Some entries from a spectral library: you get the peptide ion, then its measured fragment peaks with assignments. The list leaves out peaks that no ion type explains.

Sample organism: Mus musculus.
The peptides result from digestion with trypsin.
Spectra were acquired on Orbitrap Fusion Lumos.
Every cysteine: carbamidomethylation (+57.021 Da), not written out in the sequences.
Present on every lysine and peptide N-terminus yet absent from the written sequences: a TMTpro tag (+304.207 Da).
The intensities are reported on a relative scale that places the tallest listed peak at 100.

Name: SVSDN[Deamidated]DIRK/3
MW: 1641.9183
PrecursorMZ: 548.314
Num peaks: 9
305.214 31 tag ion
392.246 17 b1
418.269 24 y4++
451.319 42 y1
491.314 11 b2
693.373 16 b4
720.504 100 y3
923.426 29 b6
950.556 15 y5
Confidence: confident, 99%

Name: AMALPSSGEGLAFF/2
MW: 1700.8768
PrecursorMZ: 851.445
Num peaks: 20
120.080 22 imm. F
166.086 3 y1
171.112 3 GL internal
185.091 3 PS internal
187.071 5 GE internal
244.092 5 GEG internal
305.214 7 tag ion
313.154 4 y2
331.124 3 SGEG internal
348.256 3 a1
376.251 14 b1
458.187 6 PSSGE internal
507.291 20 b2
515.208 12 PSSGEG internal
550.333 6 a3
578.328 65 b3
663.417 10 a4
691.411 100 b4
875.495 6 b6
1205.612 7 b10
Confidence: confident, 99%

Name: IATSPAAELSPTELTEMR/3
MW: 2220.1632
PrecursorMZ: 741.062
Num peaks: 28
141.102 10 PA-CO internal
169.097 17 PA internal
175.118 20 y1
201.086 11 AE internal
240.133 10 PAA internal
305.214 32 tag ion
306.159 21 y2
369.176 12 PAAE internal
390.303 17 a1
418.298 53 b1
489.335 32 b2
536.248 11 y4
572.372 13 b3-H2O
590.382 34 b3
649.333 19 y5
649.419 10 a4
659.404 94 b4-H2O
677.414 100 b4
756.456 21 b5-H2O
774.466 11 b5
778.374 17 y6
845.503 51 b6
879.420 26 y7
916.540 14 b7
976.475 39 y8
1045.582 24 b8
1063.506 77 y9
1176.590 26 y10
Confidence: confident, 99%

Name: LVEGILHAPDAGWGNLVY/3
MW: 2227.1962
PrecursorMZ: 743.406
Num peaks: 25
110.071 24 imm. H
136.075 9 imm. Y
159.091 33 imm. W
182.081 9 y1
281.149 7 y2
305.214 8 tag ion
390.303 9 a1
418.298 32 b1
517.366 15 b2
646.409 11 b3
703.430 29 b4
788.519 11 a5
816.514 57 b5
929.597 83 b6
1038.661 15 a7
1066.656 89 b7
1137.694 100 b8
1349.773 34 b10
1420.810 20 b11
1477.832 68 b12
1635.916 21 a13
1663.910 8 b13
1720.932 38 b14
1806.978 11 a15
1834.974 53 b15
Confidence: confident, 99%

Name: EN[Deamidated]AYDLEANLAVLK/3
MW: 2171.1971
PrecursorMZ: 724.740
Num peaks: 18
136.075 12 imm. Y
243.133 7 LE internal
279.097 10 YD internal
305.214 12 tag ion
434.256 10 b1
451.319 50 y1
549.283 17 b2
564.403 40 y2
620.320 34 b3
663.472 19 y3
734.509 16 y4
783.383 15 b4
898.410 100 b5
1011.493 24 b6
1140.535 23 b7
1211.571 8 b8
1325.615 10 b9
1438.700 9 b10
Confidence: confident, 99%